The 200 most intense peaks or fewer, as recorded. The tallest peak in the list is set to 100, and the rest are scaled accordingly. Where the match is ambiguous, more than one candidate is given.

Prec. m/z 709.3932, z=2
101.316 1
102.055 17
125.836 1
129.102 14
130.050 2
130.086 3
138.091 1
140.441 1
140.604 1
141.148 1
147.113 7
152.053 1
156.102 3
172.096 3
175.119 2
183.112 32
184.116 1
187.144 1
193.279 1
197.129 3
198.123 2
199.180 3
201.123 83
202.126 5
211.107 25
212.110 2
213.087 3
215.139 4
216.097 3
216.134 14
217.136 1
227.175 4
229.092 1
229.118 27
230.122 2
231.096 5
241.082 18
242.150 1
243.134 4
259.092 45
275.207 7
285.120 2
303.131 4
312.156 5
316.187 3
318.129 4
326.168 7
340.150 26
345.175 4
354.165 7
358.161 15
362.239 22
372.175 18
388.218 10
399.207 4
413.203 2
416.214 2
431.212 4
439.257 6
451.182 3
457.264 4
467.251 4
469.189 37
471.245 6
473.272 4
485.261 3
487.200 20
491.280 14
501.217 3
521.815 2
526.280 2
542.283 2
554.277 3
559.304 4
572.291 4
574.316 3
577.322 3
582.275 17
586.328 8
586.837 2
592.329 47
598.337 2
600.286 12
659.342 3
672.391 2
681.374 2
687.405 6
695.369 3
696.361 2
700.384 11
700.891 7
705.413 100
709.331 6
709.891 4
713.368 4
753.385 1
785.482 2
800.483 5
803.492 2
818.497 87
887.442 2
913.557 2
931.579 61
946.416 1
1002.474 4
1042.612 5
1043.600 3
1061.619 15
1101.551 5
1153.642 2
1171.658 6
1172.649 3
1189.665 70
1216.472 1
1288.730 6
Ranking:
1. EVEELILTESKK 99%
Formula: C62H108N14O23 | Theoretical neutral mass: 1416.7712 Da | Precursor mass error: +0.5 ppm | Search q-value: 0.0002 | Precursor neutral mass: 1416.772 Da | Residues the ladder does not order: none
Fragment ions:
705.41: y6
818.50: y7
201.12: a2
1189.67: y10
931.58: y8
592.33: y5
259.09: int. EE
469.19: b4-18
229.12: b2
340.15: b3-18
211.11: b2-18
362.24: y3
487.20: b4
372.18: int. EEL
241.08: int. EE-18
102.06: a1
582.28: b5-18
358.16: b3
216.13: int. SK
491.28: y4
129.10: y1-18
600.29: b5
700.38: parent-18(2+)
586.33: y10-18(2+)
700.89: parent-18(2+) 13C
147.11: y1
354.17: int. EEL-18
275.21: y2
687.41: y6-18
1288.73: y11
471.25: int. VEEL
1171.66: y10-18
231.10: int. TE
202.13: a2 13C
800.48: y7-18
1042.61: y9-18
227.18: int. LI
215.14: int. LT
318.13: int. TES
713.37: b6
457.26: int. ILTE
243.13: int. EL
431.21: int. LTES
572.29: a5
473.27: y4-18
345.18: int. ESK
130.09: y1-17
574.32: y5-18
199.18: int. LI-28
485.26: int. EELI
1043.60: y9-17
197.13: int. LT-18
213.09: int. TE-18
521.82: y9-18(2+)
230.12: b2 13C
212.11: b2-18 13C
198.12: int. SK-18
217.14: int. SK 13C
187.14: int. LT-28

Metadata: Proteolytic enzyme: trypsin. The experiment used Orbitrap Fusion Lumos as its mass spectrometer.